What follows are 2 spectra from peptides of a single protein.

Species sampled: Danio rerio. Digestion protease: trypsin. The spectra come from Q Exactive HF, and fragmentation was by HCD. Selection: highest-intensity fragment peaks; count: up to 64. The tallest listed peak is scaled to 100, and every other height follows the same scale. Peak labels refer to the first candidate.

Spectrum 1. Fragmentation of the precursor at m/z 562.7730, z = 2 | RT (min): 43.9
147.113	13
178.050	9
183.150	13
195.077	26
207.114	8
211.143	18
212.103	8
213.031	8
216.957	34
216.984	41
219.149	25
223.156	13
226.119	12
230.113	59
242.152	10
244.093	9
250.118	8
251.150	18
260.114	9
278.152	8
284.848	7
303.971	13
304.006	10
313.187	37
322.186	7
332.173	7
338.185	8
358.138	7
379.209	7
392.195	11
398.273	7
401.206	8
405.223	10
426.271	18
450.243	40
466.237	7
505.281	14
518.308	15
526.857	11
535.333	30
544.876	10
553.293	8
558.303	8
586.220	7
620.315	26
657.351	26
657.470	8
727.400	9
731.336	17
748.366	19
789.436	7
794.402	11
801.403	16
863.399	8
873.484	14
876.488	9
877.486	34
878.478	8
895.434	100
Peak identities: [(147.11, "y1"), (278.15, "y2"), (392.20, "y3"), (505.28, "y4"), (620.32, "y5"), (748.37, "y6"), (895.43, "y7"), (230.11, "b2"), (731.34, "y6-NH3"), (212.10, "b2-H2O")]
Suggested sequence: TQFQDLNMK
Est. probability: 99%

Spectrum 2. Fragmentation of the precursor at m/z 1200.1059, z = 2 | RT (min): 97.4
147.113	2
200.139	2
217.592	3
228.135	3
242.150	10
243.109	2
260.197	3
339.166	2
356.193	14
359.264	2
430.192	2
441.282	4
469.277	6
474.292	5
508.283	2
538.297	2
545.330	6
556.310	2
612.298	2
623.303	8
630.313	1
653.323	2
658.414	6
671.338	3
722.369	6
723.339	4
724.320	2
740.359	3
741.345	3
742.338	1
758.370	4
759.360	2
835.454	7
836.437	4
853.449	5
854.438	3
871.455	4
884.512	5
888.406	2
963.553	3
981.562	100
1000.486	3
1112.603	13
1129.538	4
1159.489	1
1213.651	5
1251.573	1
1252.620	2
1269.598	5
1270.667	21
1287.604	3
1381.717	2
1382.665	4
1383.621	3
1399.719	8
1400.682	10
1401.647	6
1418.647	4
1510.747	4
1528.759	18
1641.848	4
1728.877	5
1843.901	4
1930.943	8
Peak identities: [(147.11, "y1"), (260.20, "y2"), (359.26, "y3"), (474.29, "y4"), (545.33, "y5"), (658.41, "y6"), (884.51, "y8"), (981.56, "y9"), (1112.60, "y10"), (1213.65, "y11"), (1270.67, "y12"), (1399.72, "y13"), (1528.76, "y14"), (1641.85, "y15"), (1728.88, "y16"), (1843.90, "y17"), (1930.94, "y18"), (242.15, "b2"), (356.19, "b3"), (469.28, "b4"), (556.31, "b5"), (671.34, "b6"), (758.37, "b7"), (871.46, "b8"), (1000.49, "b9"), (1129.54, "b10"), (1287.60, "b12"), (1418.65, "b13"), (963.55, "y9-H2O"), (1510.75, "y14-H2O"), (339.17, "b3-NH3"), (538.30, "b5-H2O"), (653.32, "b6-H2O"), (740.36, "b7-H2O"), (741.35, "b7-NH3"), (853.45, "b8-H2O"), (1269.60, "b12-H2O"), (441.28, "a4"), (200.14, "int(NL-CO)"), (228.14, "int(NL)"), (243.11, "int(QN)"), (430.19, "int(NLSD)"), (623.30, "int(PPELAD)")]
Suggested sequence: LQNLSDSIEEGTMPPELADVIK
Est. probability: 99%

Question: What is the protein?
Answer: Guanine nucleotide-binding protein G(T) subunit alpha-2 isoform X1 (gnat2, A0AC58G638).

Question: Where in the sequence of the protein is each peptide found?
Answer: LQNLSDSIEEGTMPPELADVIK (107-128), TQFQDLNMK (305-313).

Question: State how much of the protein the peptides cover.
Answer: The protein has 354 residues and they cover 31 of them (9%).